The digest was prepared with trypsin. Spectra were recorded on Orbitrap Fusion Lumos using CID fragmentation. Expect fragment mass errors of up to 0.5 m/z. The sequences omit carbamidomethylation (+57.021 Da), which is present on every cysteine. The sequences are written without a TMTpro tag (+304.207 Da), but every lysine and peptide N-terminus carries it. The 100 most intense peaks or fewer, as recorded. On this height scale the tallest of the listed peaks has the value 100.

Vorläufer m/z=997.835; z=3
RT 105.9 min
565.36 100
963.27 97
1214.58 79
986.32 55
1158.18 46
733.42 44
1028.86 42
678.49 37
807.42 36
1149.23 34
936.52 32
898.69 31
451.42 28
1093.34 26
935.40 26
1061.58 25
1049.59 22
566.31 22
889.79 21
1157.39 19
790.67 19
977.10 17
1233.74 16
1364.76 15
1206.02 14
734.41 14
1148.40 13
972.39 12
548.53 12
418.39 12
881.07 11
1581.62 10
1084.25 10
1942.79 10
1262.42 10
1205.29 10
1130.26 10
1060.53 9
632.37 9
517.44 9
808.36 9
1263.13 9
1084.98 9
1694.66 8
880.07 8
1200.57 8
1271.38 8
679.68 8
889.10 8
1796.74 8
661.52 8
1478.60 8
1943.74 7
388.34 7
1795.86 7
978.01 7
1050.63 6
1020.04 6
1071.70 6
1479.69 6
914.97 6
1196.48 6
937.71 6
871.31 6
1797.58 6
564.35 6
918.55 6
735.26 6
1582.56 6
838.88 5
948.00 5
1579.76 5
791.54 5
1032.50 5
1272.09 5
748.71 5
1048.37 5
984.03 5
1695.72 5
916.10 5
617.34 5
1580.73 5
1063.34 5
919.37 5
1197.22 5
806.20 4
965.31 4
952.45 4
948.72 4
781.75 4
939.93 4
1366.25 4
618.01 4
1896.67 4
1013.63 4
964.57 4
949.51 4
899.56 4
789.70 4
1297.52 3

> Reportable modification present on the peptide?
None.

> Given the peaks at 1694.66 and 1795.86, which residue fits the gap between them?
The two peaks differ by 101.20; this matches threonine (T), residue mass 101.05.

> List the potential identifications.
{"IVDTPCNEMNTDTFLEEINK": "very strong, 99%"}

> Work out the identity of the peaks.
451.42 y1, 565.36 y2, 678.49 y3, 807.42 y4, 936.52 y5, 1049.59 y6, 880.07 y12 2+, 1130.26 y16 2+, 418.39 b1, 517.44 b2, 632.37 b3, 733.42 b4, 1233.74 b8, 1364.76 b9, 1478.60 b10, 1579.76 b11, 790.67 b11 2+, 1694.66 b12, 1795.86 b13, 898.69 b13 2+, 1942.79 b14, 1028.86 b15 2+, 1093.34 b16 2+, 1157.39 b17 2+, 1271.38 b19 2+, 661.52 y3-NH3, 918.55 y5-H2O, 838.88 b12-H2O 2+, 963.27 b14-H2O 2+, 1084.25 b16-H2O 2+, 1205.29 b18-H2O 2+, 972.39 b14 2+ or b6-H2O, 566.31 y2 isotope, 679.68 y3 isotope, 734.41 b4 isotope, 808.36 y4 isotope, 937.71 y5 isotope, 1050.63 y6 isotope, 1479.69 b10 isotope, 1580.73 b11 isotope, 1695.72 b12 isotope, 1796.74 b13 isotope, 1943.74 b14 isotope

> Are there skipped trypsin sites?
No missed sites.

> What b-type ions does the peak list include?
b1, b2, b3, b4, b8, b9, b10, b11, b12, b13, b14, b15, b16, b17 and b19.

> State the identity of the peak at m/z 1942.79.
What appears at m/z 1942.79 is b14, namely the first 14 residues (IVDTPCNEMNTDTF), charge 1+.

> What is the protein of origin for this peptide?
Probable aminopeptidase NPEPL1 (NPEPL1, Q8NDH3), residues 184 to 203.